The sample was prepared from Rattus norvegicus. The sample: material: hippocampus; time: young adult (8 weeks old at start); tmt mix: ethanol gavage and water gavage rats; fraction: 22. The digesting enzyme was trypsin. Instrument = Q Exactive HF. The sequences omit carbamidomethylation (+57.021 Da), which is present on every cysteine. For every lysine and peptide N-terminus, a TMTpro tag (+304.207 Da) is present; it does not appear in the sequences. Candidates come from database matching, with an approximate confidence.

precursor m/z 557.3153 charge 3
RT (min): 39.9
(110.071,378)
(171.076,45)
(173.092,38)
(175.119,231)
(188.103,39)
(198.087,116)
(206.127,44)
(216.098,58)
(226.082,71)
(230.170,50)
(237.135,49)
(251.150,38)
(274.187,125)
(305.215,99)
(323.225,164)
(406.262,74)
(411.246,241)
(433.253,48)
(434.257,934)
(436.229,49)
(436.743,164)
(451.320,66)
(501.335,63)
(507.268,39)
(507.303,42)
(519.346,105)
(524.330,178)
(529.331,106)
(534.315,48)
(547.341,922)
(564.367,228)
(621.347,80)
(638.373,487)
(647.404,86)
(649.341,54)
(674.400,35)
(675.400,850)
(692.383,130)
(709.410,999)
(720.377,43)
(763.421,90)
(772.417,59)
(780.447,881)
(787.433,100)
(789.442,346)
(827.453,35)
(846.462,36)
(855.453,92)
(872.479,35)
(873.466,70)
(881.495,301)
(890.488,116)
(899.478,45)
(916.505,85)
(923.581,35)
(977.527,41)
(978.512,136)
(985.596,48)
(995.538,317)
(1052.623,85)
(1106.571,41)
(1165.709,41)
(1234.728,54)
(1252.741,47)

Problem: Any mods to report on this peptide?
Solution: The answer is no.

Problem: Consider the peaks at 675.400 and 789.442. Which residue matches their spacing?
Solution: For a gap of 114.042, the match is asparagine (N), with residue mass 114.043.

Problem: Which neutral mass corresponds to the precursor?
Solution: Take the m/z, subtract 1.00728, multiply what remains by 3, and you get 1668.924 Da.

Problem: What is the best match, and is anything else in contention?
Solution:
1) ELQNTAANLHVR - 0.99

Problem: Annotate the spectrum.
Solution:
175.119 y1
274.187 y2
411.246 y3
206.127 y3²⁺
524.330 y4
638.373 y5
709.410 y6
780.447 y7
881.495 y8
995.538 y9
434.257 b1
547.341 b2
675.400 b3
789.442 b4
890.488 b5
507.303 y4-NH3
621.347 y5-NH3
692.383 y6-NH3
763.421 y7-NH3
977.527 y9-H2O
978.512 y9-NH3
1106.571 y10-NH3
529.331 b2-H2O
772.417 b4-NH3
872.479 b5-H2O
873.466 b5-NH3
406.262 a1
519.346 a2
647.404 a3
173.092 TA internal
188.103 NT-CO internal
198.087 NT-H2O internal
216.098 NT internal
237.135 HV internal
251.150 LH internal
436.229 ANLH internal
110.071 Imm-H
305.215 cleaved tag

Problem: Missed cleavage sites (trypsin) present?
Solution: Missed sites: 0.

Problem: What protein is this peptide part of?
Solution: Secretory carrier-associated membrane protein (Scamp2, A0A8I6GL39), residues 148 to 159.